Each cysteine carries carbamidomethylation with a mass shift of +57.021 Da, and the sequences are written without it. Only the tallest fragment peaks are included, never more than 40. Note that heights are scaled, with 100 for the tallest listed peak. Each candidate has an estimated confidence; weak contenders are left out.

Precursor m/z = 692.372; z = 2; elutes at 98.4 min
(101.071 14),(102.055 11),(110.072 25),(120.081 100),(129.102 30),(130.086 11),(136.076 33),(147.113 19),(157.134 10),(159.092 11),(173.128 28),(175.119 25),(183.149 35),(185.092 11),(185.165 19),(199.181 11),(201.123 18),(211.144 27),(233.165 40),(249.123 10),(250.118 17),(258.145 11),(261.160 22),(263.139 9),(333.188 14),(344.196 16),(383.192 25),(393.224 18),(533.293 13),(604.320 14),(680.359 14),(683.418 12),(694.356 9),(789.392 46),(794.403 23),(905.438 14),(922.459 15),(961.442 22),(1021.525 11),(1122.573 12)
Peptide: LFTVQNFGSLEK with an M+1 precursor 0.90
Chemical formula: C64H99N15O19
Calculated mass: 1381.7242 Da
Intensity explained: 45%
Bond coverage: 7 of 11
Order not shown by the fragments: L1-F2, G8-E11
Fragment assignments:
imm(Q) 101.071
imm(E) 102.055
imm(F) 120.081
y1-H2O 129.102
y1-NH3 130.086
y1 147.113
a2 233.165
y2-H2O 258.145
b2 261.160
b3-H2O 344.196
y5 533.293
y6 680.359
y7 794.403
y8-NH3 905.438
y8 922.459
y9 1021.525
y10 1122.573

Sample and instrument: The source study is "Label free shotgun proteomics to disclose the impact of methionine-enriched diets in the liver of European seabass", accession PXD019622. Organism of origin: Dicentrarchus labrax. Conditions of this sample: material: liver; time: 85 days of feeding. Digest: trypsin. The measurements were made on Q Exactive.